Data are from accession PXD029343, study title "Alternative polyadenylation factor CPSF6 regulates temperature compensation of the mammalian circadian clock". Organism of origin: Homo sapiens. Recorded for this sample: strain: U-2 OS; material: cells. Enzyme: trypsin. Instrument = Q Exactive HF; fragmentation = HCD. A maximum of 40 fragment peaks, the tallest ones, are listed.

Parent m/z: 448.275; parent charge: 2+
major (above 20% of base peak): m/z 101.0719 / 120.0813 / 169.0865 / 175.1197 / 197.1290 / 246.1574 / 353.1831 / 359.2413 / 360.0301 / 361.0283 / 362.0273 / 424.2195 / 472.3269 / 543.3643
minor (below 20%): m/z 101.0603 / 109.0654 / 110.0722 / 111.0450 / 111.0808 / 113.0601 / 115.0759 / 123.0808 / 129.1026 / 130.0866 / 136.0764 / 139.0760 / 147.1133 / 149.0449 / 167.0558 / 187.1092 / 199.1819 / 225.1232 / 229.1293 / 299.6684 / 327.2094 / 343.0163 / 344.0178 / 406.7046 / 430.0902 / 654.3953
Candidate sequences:
1. [-17.0265]-QLQALLAR | almost certain
Elemental formula: C40H70N12O11
Theoretical neutral mass: 894.5287 Da
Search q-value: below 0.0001
From protein: Isoform 2 of Synaptopodin (SYNPO, Q8N3V7-2)
Residues: 752-759
Measured neutral mass: 894.535 Da
Residues whose order the peaks leave open: Q1-L2
Peak labels: 175.1197 is y1; 246.1574 is y2; 359.2413 is y3; 472.3269 is y4; 543.3643 is y5; 225.1232 is b2; 353.1831 is b3; 424.2195 is b4; 229.1293 is y2-17; 654.3953 is y6-17; 197.1290 is a2; 101.0719 is immonium Q